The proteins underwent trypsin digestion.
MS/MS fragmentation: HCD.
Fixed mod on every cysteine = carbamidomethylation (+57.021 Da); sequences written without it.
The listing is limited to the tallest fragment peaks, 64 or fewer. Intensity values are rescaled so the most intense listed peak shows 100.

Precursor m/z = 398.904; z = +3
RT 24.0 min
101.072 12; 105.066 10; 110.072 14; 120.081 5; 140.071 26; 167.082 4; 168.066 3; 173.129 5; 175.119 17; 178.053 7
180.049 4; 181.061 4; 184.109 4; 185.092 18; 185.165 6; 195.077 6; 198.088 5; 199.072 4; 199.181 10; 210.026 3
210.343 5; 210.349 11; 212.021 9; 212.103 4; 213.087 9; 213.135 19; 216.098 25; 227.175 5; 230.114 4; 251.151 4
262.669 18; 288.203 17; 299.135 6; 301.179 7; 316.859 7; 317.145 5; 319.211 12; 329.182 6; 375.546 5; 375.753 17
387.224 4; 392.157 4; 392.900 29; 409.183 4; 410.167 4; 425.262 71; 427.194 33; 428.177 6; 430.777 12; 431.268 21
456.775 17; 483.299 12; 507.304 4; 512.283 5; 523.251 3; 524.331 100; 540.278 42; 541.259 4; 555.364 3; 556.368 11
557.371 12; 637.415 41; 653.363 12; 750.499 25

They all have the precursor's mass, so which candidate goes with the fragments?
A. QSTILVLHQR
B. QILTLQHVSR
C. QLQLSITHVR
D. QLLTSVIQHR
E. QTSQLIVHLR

It's E: QTSQLIVHLR. In terms of matched b and y ions, the counts are 3 for A, 1 for B, 2 for C, 1 for D and 13 for E.

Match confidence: 0.99
Assignments:
mz,ion
524.331,y4
425.262,y3
540.278,b5-H2O
637.415,y5
427.194,b4-H2O
392.900,prec-H2O+++
750.499,y6
216.098,int(SQ)
431.268,y7-NH3++
213.135,y3++
262.669,y4++
175.119,y1
288.203,y2
375.753,y6++
110.072,imm H
101.072,a1
483.299,y8++
653.363,b6-H2O
319.211,y5++
199.181,int(LI-CO)
213.087,b2-NH3
428.177,b4-NH3
299.135,b3-H2O
329.182,int(SQL)
317.145,b3
227.175,int(LI)
198.088,int(SQ-H2O)
507.304,y4-NH3
230.114,b2
541.259,b5-NH3
212.103,b2-H2O
251.151,int(HL)